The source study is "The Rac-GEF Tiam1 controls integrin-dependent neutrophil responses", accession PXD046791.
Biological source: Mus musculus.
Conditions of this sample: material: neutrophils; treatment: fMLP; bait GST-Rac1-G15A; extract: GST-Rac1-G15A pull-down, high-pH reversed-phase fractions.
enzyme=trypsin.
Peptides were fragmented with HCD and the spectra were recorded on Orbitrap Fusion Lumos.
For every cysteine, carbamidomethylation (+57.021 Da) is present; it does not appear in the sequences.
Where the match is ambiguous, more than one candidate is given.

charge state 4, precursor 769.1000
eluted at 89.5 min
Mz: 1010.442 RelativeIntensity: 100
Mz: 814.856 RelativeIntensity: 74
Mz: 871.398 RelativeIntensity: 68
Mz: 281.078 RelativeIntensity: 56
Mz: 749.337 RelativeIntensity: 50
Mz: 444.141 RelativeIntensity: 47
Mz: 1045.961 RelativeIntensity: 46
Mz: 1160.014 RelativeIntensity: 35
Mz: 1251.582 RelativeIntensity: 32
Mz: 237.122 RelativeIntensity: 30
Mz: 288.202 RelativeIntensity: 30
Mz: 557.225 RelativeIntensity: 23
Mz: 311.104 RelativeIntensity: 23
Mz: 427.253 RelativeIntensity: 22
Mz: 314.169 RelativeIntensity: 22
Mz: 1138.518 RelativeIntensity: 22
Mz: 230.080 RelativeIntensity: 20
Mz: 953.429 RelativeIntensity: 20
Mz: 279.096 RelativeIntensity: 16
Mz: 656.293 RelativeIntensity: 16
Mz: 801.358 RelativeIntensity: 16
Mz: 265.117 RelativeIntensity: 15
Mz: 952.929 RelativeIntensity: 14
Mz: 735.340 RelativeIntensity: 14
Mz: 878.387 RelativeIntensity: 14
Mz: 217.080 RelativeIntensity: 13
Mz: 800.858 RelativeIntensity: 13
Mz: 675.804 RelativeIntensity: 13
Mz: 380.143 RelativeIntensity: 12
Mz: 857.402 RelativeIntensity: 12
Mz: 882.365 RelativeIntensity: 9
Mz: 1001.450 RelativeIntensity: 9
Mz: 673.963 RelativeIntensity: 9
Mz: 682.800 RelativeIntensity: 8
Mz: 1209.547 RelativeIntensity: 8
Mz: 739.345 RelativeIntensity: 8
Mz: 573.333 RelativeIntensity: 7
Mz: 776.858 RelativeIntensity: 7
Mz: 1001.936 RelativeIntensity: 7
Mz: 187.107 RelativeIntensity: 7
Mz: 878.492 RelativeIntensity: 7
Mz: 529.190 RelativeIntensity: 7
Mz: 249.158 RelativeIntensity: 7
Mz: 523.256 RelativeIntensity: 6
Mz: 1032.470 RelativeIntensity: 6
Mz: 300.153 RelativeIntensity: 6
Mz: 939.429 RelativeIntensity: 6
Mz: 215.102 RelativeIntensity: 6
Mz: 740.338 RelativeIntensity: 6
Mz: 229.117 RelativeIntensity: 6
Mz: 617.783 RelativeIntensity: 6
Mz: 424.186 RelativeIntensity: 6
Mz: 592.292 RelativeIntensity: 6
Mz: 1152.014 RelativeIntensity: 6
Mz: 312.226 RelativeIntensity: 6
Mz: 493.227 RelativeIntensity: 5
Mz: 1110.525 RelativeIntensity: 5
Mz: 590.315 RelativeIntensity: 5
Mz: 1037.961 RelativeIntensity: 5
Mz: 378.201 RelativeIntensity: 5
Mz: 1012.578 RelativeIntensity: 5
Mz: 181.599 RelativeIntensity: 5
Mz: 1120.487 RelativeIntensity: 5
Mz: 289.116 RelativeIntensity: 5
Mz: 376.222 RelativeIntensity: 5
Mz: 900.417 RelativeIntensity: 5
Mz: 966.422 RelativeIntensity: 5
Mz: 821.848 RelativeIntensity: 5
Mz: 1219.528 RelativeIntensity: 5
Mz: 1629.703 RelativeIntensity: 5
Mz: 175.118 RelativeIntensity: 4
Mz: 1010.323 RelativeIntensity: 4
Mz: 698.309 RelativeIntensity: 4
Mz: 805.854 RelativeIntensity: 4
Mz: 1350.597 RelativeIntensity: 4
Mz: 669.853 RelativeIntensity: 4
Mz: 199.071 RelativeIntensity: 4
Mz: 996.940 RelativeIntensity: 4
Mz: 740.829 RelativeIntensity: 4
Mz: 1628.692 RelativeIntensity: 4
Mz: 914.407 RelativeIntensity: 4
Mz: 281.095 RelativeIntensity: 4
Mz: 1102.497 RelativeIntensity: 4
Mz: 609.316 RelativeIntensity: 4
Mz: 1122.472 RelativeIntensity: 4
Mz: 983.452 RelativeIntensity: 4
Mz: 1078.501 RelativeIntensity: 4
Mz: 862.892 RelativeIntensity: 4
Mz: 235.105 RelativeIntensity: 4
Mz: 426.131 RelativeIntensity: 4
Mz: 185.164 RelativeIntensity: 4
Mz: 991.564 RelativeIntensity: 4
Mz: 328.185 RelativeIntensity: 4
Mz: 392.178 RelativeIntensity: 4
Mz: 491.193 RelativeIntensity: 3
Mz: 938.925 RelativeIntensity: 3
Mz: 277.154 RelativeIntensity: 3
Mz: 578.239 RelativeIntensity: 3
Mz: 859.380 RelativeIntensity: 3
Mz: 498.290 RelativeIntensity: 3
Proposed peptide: TYLNGDHVTHPDFMLYDALDVVLYM[+15.9949]D
Confidence in the match: 99%
Alternatives: n/a
PTMs: oxidation on M25; Formula: C139H201N31O44S2; Calculated mass: 3072.3885 Da; Error: -5.7 ppm; Share of listed intensity explained: 73%; Cleavages seen: 17 of 25; Protein match: Glutathione S-transferase class-mu 26 kDa isozyme (P08515); Protein positions: 141-166; Species: Schistosoma japonicum; Neutral mass: 3072.371 Da; Peptide ends: one end was not made by the enzyme; Order not fixed by the main ion series: T1-Y2, N4-V8, T9-H10, P11-D12, M25-D26
Peak annotations: 187.107 -> int. DV-CO, 215.102 -> int. DV, 217.080 -> y2-CH4SO+, 229.117 -> int. LD, 237.122 -> a2+, 249.158 -> int. YL-CO, 265.117 -> b2+, 277.154 -> int. YL, 279.096 -> int. YD, 281.078 -> y2+, 300.153 -> int. DAL, 311.104 -> int. YM[+15.9949], 312.226 -> int. VVL, 314.169 -> int. DVV, 328.185 -> int. LDV, 376.222 -> int. VLY, 378.201 -> b3+, 380.143 -> y3-CH4SO+, 392.178 -> int. LYD, 424.186 -> int. LYM[+15.9949], 426.131 -> y3-H2O+, 427.253 -> int. LDVV, 444.141 -> y3+, 491.193 -> int. PDFM, 493.227 -> y4-CH4SO+, 523.256 -> int. VLYM[+15.9949], 557.225 -> y4+, 592.292 -> y5-CH4SO+, 656.293 -> y5+, 673.963 -> b17+++, 675.804 -> b12++, 735.340 -> b19+++, 740.338 -> b13-H2O++, 740.829 -> b13-NH3++, 749.337 -> b13++, 805.854 -> b14-H2O++, 814.856 -> b14++, 862.892 -> b15-NH3++, 871.398 -> b15++, 900.417 -> b8+, 952.929 -> b16++, 953.429 -> b16++ 13C, 983.452 -> b9-H2O+, 1001.936 -> b17-NH3++, 1010.442 -> b17++, 1045.961 -> b18++, 1102.497 -> b19++, 1110.525 -> a10+, 1138.518 -> b10+, 1160.014 -> b20++, 1209.547 -> b21++, 1350.597 -> b12+, 1628.692 -> b14+, 1629.703 -> b14+ 13C